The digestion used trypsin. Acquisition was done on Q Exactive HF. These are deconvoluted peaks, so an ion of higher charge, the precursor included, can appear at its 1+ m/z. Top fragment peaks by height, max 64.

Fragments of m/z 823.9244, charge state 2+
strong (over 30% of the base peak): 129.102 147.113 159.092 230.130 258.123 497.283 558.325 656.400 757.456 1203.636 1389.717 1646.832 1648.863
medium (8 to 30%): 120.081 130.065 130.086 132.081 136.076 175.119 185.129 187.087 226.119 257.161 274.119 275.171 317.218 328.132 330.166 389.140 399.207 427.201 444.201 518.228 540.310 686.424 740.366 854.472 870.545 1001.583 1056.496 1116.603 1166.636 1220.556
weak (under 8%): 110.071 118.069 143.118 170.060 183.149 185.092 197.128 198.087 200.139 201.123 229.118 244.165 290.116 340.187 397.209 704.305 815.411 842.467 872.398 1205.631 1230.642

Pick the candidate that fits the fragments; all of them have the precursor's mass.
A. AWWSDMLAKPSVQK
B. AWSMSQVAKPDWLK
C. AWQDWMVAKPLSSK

AWWSDMLAKPSVQK, option A. Per candidate, the matched b and y ions number 12 for A, 3 for B and 3 for C.

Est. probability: 0.98
Fragment ions:
m/z 147.113: y1
m/z 275.171: y2
m/z 558.325: y5
m/z 686.424: y6
m/z 757.456: y7
m/z 870.545: y8
m/z 1001.583: y9
m/z 1116.603: y10
m/z 1203.636: y11
m/z 1389.717: y12
m/z 258.123: b2
m/z 444.201: b3
m/z 129.102: y1-H2O
m/z 130.086: y1-NH3
m/z 257.161: y2-H2O
m/z 540.310: y5-H2O
m/z 230.130: a2
m/z 815.411: precursor-NH3^2+
m/z 1646.832: precursor
m/z 185.092: PS internal
m/z 185.129: LA internal
m/z 200.139: AK internal
m/z 274.119: WS internal
m/z 159.092: W immonium